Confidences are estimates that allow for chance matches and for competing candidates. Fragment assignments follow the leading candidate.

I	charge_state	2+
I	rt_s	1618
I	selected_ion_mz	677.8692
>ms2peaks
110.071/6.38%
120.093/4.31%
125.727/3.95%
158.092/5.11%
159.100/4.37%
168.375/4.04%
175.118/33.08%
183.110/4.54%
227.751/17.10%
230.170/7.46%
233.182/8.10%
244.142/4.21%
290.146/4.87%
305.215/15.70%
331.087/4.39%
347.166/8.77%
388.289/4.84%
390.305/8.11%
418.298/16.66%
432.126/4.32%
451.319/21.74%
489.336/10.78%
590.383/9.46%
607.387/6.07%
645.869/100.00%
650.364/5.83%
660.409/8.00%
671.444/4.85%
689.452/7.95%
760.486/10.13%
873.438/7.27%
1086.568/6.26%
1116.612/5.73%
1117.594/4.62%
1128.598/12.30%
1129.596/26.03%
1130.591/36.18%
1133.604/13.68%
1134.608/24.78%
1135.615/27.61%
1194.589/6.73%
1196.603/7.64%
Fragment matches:
- y1 +R, 175.118
- y2 +D, 290.146
- b1 +(+304.21)-L, 418.298
- b2 +A, 489.336
- b3 +T, 590.383
- b4 +V, 689.452
- b5 +A, 760.486
- y1-NH3, 158.092
- y9-CH4SO, 873.438
- b4-H2O, 671.444
- a1, 390.305
- prec-CH4SO²⁺, 645.869
- tag ion, 305.215
First choice: (+304.21)-LATVAASM(+15.99)DR (99%)
Explained intensity: 44% | Backbone bonds with an ion: 7 of 9 | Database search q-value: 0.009 | From protein: Enhancer of polycomb homolog 2 (EPC2, Q52LR7) | Observed mass: 1353.724 Da

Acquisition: Sample origin: Homo sapiens. Digest: trypsin. The fragmentation method was HCD.